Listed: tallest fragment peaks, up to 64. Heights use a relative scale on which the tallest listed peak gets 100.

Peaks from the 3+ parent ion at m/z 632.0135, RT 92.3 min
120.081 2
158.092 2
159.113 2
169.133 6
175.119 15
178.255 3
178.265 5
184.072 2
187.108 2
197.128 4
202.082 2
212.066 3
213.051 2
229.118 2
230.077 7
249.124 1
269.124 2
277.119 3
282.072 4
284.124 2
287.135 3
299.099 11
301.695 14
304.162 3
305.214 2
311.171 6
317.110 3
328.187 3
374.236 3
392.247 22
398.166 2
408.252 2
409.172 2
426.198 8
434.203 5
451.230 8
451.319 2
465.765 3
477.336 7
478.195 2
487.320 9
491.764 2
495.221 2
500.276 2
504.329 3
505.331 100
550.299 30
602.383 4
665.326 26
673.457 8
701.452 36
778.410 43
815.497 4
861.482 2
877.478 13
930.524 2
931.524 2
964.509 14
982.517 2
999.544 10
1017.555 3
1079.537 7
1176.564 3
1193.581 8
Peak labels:
ion	m/z
imm F	120.081
y1-NH3	158.092
internal-SV-CO	159.113
internal-PV-CO	169.133
y1	175.119
internal-SV	187.108
internal-PV	197.128
internal-ND-CO	202.082
internal-LD	229.118
internal-ND	230.077
internal-FE-CO	249.124
internal-FE	277.119
y2-NH3	287.135
internal-NDS-H2O	299.099
y2	304.162
tag ion	305.214
internal-PVN	311.171
internal-NDS	317.110
internal-VLD	328.187
b1	392.247
internal-PVND	426.198
y3-NH3	434.203
y3	451.230
a2	477.336
b2-H2O	487.320
b2	505.331
y4	550.299
b3	602.383
y5	665.326
a4	673.457
b4	701.452
y6	778.410
b5	815.497
y7	877.478
b6	930.524
b6 isotope	931.524
y8	964.509
b7-H2O	999.544
b7	1017.555
y9	1079.537
y10-NH3	1176.564
y10	1193.581
Proposed sequence: [TMTpro]-SLPVNDSVLDVFER
Certainty: 99%
Other contenders: n/a
PTMs: a TMTpro tag on the N-terminus; Formula: C78[13C]7H137N19[15N]2O27; Theoretical neutral mass: 1893.0168 Da; Precursor error: +1.0 ppm; Intensity explained: 88%; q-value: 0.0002; Source protein: Complement component C8 gamma chain (C8g, Q8VCG4); Protein positions: 154-167; Protein's organism: Mus musculus; Precursor neutral mass: 1893.019 Da

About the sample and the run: Source organism: Mus musculus. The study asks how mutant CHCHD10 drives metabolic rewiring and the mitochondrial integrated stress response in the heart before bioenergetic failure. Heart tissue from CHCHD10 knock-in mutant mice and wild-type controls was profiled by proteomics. The proteins underwent trypsin digestion. Measured on Orbitrap Fusion Lumos (HCD).